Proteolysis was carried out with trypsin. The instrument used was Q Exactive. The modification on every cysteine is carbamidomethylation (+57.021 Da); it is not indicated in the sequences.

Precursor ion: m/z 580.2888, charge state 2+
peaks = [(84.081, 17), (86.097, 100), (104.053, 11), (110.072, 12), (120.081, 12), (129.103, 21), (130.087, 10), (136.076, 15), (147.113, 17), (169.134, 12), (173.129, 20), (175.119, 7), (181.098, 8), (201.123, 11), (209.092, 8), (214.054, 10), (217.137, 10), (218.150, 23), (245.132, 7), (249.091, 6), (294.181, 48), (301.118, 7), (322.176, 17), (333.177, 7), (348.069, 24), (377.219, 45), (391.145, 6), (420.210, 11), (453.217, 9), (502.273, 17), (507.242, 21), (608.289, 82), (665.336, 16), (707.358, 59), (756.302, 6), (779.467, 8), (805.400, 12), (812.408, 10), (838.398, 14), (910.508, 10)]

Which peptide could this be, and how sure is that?
[-17.0265]-QPLMVTSSDAK [very high, 99%]

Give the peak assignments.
{"84.081": "imm. K-NH3", "86.097": "imm. L/I", "104.053": "imm. M", "129.103": "y1-H2O+", "130.087": "y1-NH3+", "147.113": "y1+", "181.098": "a2+", "201.123": "y2-NH3+", "209.092": "b2+", "217.137": "internal LM-CO", "218.150": "y2+", "245.132": "internal LM", "294.181": "a3+", "322.176": "b3+", "333.177": "y3+", "391.145": "internal TSSD", "420.210": "y4+", "453.217": "b4+", "507.242": "y5+", "608.289": "y6+", "707.358": "y7+", "838.398": "y8+"}

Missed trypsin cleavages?
No missed sites.

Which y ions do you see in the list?
y1, y2, y3, y4, y5, y6, y7 and y8.

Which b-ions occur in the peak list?
b2, b3 and b4.

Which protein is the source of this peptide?
Small ribosomal subunit protein uS9 (rpsI, A0A0B7GPX1, Treponema phagedenis), residues 49 to 59.